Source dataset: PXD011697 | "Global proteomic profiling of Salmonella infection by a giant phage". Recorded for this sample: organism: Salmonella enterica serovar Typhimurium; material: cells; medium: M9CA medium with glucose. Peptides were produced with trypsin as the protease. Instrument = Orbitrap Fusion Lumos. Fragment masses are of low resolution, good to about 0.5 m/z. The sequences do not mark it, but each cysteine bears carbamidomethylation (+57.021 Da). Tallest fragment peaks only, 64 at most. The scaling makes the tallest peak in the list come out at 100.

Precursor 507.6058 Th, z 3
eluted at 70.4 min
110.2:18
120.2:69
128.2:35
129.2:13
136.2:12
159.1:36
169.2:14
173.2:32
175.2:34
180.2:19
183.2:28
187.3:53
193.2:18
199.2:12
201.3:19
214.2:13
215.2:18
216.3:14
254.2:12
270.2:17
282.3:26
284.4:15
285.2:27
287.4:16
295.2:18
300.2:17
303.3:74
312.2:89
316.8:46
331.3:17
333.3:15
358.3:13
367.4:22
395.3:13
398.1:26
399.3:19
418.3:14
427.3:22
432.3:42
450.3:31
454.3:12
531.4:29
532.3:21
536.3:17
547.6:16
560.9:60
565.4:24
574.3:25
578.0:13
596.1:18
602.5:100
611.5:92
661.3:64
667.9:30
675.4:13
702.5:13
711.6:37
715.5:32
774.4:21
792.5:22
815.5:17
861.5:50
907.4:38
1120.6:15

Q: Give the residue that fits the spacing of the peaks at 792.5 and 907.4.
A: They sit 114.9 apart, and that matches aspartate (D) (residue mass 115.0).

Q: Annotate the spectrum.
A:
175.2  y1 +R
303.3  y2 +K
418.3  y3 +D
565.4  y4 +F
792.5  y6 +NL
907.4  y7 +D
454.3  y7²⁺
1120.6  y10 +GGV
560.9  y10²⁺
611.5  y11²⁺ +T
667.9  y12²⁺ +L
711.6  y13²⁺ +S
187.3  b2 +VS
300.2  b3 +L
285.2  y2-H2O
774.4  y6-H2O
169.2  b2-H2O
282.3  b3-H2O
159.1  a2
120.2  imm F

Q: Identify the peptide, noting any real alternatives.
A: VSLTGGVDNLFDKR
Est. probability: 99%

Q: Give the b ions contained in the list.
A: b2 and b3.

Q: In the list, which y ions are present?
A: y1, y2, y3, y4, y6, y7, y10, y11, y12 and y13.